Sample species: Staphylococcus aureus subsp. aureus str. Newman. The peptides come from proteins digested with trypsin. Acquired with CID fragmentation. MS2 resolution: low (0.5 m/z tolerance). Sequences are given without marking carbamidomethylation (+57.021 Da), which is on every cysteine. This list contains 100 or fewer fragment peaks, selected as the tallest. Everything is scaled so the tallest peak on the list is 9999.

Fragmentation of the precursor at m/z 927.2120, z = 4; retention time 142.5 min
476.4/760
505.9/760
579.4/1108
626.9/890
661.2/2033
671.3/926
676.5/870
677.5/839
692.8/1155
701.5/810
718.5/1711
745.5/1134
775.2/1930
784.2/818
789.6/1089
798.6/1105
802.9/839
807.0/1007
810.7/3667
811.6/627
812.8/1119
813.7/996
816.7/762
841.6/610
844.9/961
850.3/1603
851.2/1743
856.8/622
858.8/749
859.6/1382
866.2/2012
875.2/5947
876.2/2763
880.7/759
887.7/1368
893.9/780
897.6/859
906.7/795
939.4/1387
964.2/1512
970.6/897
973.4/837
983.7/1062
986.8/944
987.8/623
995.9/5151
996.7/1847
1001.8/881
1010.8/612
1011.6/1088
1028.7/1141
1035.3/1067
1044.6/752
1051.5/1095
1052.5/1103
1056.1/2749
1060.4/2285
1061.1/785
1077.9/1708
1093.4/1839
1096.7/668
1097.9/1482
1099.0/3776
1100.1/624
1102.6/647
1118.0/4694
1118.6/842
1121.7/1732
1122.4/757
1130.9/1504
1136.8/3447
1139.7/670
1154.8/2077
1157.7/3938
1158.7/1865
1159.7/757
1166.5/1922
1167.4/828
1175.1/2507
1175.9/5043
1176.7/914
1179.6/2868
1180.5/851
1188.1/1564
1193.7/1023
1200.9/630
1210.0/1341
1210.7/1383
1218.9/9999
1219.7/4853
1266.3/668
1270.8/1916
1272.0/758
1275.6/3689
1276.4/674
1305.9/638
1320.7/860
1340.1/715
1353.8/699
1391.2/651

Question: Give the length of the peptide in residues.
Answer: Residue count: 33.

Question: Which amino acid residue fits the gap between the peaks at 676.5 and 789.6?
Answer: The gap equals 113.1 and corresponds to leucine or isoleucine (L/I), which has a residue mass of 113.1.

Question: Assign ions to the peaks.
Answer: y4 476.4, y6 +AE 676.5, y7 +L 789.6, y10 +LGH 1096.7, y12 +HS 1320.7, y13^2 +D 718.5, y15^2 +AI 810.7, y16^2 +E 875.2, y18^2 +LQ 995.9, y19^2 +E 1060.4, y20^2 +D 1118.0, y21^2 +D 1175.1, y22^2 +S 1218.9, y23^2 +L 1275.6, y29^3 1099.0, b7 798.6, b10 +ETE 1157.7, b10^2 579.4, b11 +L 1270.8, b21^2 1193.7, b23^2 +HS 1305.9, b10-18 1139.7, b10 isotope 1158.7

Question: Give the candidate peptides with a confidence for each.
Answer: {"GLEIEKQETELSDDELQEAIDHSLGHLAEMVVK": "very strong, 99%"}

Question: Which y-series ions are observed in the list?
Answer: y4, y6, y7, y10, y12, y13, y15, y16, y18, y19, y20, y21, y22, y23 and y29.

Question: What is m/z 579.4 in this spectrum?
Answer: For m/z 579.4, the assignment is b10^2: the first 10 residues (GLEIEKQETE), charge 2+.

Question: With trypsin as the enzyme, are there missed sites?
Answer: Missed after K6; count 1.

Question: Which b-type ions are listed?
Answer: b7, b10, b11, b21 and b23.